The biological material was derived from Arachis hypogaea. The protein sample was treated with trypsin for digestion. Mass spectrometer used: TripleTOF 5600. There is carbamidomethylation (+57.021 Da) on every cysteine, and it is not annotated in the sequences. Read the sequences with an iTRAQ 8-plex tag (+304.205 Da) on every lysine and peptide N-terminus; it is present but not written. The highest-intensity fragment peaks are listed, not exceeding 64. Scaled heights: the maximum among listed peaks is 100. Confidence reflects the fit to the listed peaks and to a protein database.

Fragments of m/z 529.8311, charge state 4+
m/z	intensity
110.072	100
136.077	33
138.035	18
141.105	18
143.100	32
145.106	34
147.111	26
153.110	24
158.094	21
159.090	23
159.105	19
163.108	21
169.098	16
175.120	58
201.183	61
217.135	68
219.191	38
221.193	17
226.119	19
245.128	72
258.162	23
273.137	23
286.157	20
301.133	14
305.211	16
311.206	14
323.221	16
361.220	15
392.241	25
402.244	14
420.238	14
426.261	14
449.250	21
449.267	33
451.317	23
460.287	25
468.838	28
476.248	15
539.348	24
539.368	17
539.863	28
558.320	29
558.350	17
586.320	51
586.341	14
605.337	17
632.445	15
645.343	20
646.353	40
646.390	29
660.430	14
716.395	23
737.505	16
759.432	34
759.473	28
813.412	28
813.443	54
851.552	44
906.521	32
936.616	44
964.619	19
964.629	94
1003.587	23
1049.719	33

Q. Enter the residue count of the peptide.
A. Residues: 14.

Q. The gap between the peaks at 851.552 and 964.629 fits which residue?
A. Between the peaks lies a gap of 113.077, matching leucine or isoleucine (L/I), for which the residue mass is 113.084.

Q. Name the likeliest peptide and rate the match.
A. {"KGGLIILPAGIYHR": "99%"}

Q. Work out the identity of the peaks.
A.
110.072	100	imm H
136.077	33	imm Y
138.035	18	unassigned
141.105	18	unassigned
143.100	32	unassigned
145.106	34	unassigned
147.111	26	unassigned
153.110	24	unassigned
158.094	21	y1-NH3
159.090	23	unassigned
159.105	19	unassigned
163.108	21	unassigned
169.098	16	unassigned
175.120	58	y1
201.183	61	unassigned
217.135	68	unassigned
219.191	38	unassigned
221.193	17	unassigned
226.119	19	int PAG
245.128	72	unassigned
258.162	23	unassigned
273.137	23	unassigned
286.157	20	y4-NH3++
301.133	14	unassigned
305.211	16	intact tag
311.206	14	unassigned
323.221	16	unassigned
361.220	15	unassigned
392.241	25	unassigned
402.244	14	unassigned
420.238	14	unassigned
426.261	14	unassigned
449.250	21	unassigned
449.267	33	unassigned
451.317	23	unassigned
460.287	25	unassigned
468.838	28	unassigned
476.248	15	unassigned
539.348	24	unassigned
539.368	17	b5++
539.863	28	unassigned
558.320	29	unassigned
558.350	17	unassigned
586.320	51	unassigned
586.341	14	unassigned
605.337	17	unassigned
632.445	15	unassigned
645.343	20	y5
646.353	40	unassigned
646.390	29	unassigned
660.430	14	unassigned
716.395	23	y6
737.505	16	b1
759.432	34	unassigned
759.473	28	unassigned
813.412	28	unassigned
813.443	54	y7
851.552	44	b3
906.521	32	unassigned
936.616	44	unassigned
964.619	19	unassigned
964.629	94	b4
1003.587	23	unassigned
1049.719	33	unassigned

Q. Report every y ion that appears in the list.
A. y1, y5, y6 and y7.

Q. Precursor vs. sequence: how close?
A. From the calculated m/z, 529.8358, an error of -8.9 ppm follows.